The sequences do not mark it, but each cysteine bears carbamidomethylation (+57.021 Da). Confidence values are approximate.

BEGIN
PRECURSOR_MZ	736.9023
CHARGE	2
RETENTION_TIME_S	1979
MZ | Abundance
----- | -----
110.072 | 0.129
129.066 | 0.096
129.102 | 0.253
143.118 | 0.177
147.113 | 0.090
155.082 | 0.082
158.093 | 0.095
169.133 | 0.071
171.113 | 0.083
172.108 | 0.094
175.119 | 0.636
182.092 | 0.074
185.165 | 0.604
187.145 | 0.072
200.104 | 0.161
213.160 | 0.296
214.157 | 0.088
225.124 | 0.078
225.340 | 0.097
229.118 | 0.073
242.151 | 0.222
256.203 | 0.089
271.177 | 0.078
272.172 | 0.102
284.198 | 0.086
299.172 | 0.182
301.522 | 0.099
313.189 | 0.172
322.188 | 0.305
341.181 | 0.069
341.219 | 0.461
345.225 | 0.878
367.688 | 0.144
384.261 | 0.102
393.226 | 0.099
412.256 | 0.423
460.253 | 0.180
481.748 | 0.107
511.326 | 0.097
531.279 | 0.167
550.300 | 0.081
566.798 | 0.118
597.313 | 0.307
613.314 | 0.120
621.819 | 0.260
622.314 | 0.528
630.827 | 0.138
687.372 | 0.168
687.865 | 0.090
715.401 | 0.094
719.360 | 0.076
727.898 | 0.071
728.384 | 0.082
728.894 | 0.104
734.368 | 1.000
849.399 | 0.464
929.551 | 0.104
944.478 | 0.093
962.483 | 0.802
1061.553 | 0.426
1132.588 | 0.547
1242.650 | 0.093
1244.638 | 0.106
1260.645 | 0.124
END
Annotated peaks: 175.119 y1+ +R, 345.225 y3+ +GL, 460.253 y4+ +D, 597.313 y5+ +H, 734.368 y6+ +H, 367.688 y6++, 849.399 y7+ +D, 962.483 y8+ +L, 481.748 y8++, 1061.553 y9+ +V, 531.279 y9++, 1132.588 y10+ +A, 566.798 y10++, 1260.645 y11+ +Q, 630.827 y11++, 687.372 y12++ +L, 213.160 b2+ +VL, 341.219 b3+ +Q, 412.256 b4+ +A, 511.326 b5+ +V, 158.093 y1-NH3+, 271.177 y2-NH3+, 944.478 y8-H2O+, 621.819 y11-H2O++, 622.314 y11-NH3++, 185.165 a2+, 384.261 a4+, 727.898 precursor-H2O++, 728.384 precursor-NH3++, 143.118 int AV-CO, 171.113 int AV, 172.108 int QA-CO, 200.104 int QA, 214.157 int LQ-CO, 229.118 int LD, 242.151 int LQ, 284.198 int AVL, 299.172 int QAV, 313.189 int LQA, 110.072 imm H
Best match: VLQAVLDHHDGLR (99%)
PTMs: none
Molecular formula: C64H105N21O19
Calculated mass: 1471.7896 Da
Precursor error: +0.3 ppm
Bonds covered: 11 of 12
Measured neutral mass: 1471.790 Da
Order not fixed by the main ion series: G11-L12

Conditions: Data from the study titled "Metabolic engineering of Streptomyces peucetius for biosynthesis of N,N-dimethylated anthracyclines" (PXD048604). Sample from Streptomyces peucetius subsp. caesius. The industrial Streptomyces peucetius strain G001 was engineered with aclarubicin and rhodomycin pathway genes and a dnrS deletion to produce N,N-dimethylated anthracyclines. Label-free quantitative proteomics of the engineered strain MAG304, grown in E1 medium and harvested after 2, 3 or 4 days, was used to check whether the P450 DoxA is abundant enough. Protein cleavage by trypsin. Run on Q Exactive HF, fragmented with HCD.